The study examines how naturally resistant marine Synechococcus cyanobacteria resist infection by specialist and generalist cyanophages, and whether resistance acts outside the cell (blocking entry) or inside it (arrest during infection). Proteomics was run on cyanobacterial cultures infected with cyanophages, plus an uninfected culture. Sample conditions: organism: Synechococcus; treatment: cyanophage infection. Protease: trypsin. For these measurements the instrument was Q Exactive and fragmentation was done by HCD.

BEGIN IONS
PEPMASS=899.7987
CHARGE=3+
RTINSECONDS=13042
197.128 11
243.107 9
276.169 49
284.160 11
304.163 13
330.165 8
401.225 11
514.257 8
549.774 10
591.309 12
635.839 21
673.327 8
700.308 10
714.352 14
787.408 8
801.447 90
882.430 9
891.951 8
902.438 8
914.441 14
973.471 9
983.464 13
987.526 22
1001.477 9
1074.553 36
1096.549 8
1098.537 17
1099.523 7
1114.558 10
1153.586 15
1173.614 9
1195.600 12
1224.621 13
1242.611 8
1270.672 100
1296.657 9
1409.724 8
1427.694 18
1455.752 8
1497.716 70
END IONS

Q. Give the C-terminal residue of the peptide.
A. R, that is, arginine.

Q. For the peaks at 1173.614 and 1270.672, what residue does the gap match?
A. The distance between the peaks is 97.058, which fits the residue mass of proline (P), 97.053.

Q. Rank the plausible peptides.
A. ITDPGSETLSIQNAPVSWPISSLER
Confidence: firm
Alternative assignments: none found

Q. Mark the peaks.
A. {"1270.672": "y11", "801.447": "y7", "1074.553": "y9", "987.526": "y8", "635.839": "y11^2+", "1427.694": "b14", "914.441": "b9", "1224.621": "b12-H2O", "983.464": "b10-H2O", "304.163": "y2", "591.309": "y5", "197.128": "b2-H2O", "284.160": "internal-PVS", "401.225": "y7^2+", "700.308": "b7", "1114.558": "b11", "243.107": "internal-QN", "1173.614": "y10", "1001.477": "b10", "1096.549": "b11-H2O", "1455.752": "y13", "1242.611": "b12", "330.165": "b3"}

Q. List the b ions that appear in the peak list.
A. b3, b7, b9, b10, b11, b12 and b14.

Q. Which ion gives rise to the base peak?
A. That's y11 at m/z 1270.672, in other words the last 11 residues (PVSWPISSLER), charge 1+.

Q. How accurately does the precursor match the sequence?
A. Calculation gives m/z 899.7959, hence an error of +3.2 ppm.

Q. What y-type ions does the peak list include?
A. y2, y5, y7, y8, y9, y10, y11 and y13.